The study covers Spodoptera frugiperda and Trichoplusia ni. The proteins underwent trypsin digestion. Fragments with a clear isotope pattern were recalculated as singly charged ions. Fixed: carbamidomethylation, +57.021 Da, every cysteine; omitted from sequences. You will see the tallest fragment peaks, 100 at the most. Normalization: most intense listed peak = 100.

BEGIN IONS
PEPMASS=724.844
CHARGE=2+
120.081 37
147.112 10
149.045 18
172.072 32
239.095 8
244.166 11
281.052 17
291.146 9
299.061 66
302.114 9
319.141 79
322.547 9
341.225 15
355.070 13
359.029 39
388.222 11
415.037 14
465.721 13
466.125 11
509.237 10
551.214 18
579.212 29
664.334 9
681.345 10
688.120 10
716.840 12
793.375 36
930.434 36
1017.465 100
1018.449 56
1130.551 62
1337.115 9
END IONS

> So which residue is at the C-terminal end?
Lysine, written K.

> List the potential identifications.
NGFISHEEFSGPK
Certainty: confident
Runners-up: nothing close

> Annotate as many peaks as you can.
| m/z | ion |
|---|---|
| 120.081 | imm F |
| 147.112 | y1 |
| 172.072 | b2 |
| 244.166 | y2 |
| 291.146 | a3 |
| 302.114 | b3-NH3 |
| 319.141 | b3 |
| 388.222 | y4 |
| 465.721 | y8++ |
| 509.237 | y9++ |
| 664.334 | y6 |
| 793.375 | y7 |
| 930.434 | y8 |
| 1017.465 | y9 |
| 1130.551 | y10 |

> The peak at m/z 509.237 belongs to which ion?
The ion y9++ accounts for m/z 509.237: the last 9 residues (SHEEFSGPK), charge 2+.

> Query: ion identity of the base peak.
The identity of the m/z 1017.465 peak is y9: the last 9 residues (SHEEFSGPK), charge 1+.

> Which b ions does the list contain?
b2 and b3.

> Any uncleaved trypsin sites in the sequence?
No site was missed.